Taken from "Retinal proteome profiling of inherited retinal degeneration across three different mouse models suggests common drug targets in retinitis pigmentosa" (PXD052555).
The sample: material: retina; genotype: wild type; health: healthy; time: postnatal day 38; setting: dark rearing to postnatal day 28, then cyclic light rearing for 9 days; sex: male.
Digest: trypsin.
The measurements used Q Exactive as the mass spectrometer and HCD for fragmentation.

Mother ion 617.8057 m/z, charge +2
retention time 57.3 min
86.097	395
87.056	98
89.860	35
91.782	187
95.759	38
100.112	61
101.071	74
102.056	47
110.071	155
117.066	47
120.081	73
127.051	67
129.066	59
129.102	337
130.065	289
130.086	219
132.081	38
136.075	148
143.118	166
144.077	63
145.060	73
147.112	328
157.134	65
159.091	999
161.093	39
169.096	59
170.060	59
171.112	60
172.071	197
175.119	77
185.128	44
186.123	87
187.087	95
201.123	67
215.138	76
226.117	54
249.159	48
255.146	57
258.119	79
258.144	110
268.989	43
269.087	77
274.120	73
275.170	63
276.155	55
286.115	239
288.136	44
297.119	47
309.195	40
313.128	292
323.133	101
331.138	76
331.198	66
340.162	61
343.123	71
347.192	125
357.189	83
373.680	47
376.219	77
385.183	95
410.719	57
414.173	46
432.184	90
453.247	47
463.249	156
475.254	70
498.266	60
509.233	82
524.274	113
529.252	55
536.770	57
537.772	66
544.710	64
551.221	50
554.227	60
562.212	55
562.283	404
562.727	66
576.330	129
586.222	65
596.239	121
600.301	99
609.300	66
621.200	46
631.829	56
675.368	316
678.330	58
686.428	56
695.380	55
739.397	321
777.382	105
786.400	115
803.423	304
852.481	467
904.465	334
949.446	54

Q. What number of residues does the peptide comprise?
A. 11 residues.

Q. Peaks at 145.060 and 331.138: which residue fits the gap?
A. Observed difference: 186.078. Matching residue: tryptophan (W). Residue mass: 186.079.

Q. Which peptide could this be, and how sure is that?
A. GSWTQLSQAEK, very high

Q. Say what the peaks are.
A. 159.091: imm(W), 562.283: y5, 86.097: imm(L/I), 129.102: y1-18, 904.465: y8, 147.112: y1, 675.368: y6, 803.423: y7, 313.128: b3-18, 130.086: y1-17, 347.192: y3, 786.400: y7-17, 258.144: y2-18, 432.184: b4, 331.138: b3, 101.071: imm(Q), 274.120: int(SW), 145.060: b2, 475.254: y4, 127.051: b2-18, 201.123: int(LS), 609.300: p-17^2+, 536.770: y9-18^2+, 276.155: y2, 102.056: imm(E), 117.066: a2, 414.173: b4-18, 288.136: int(WT)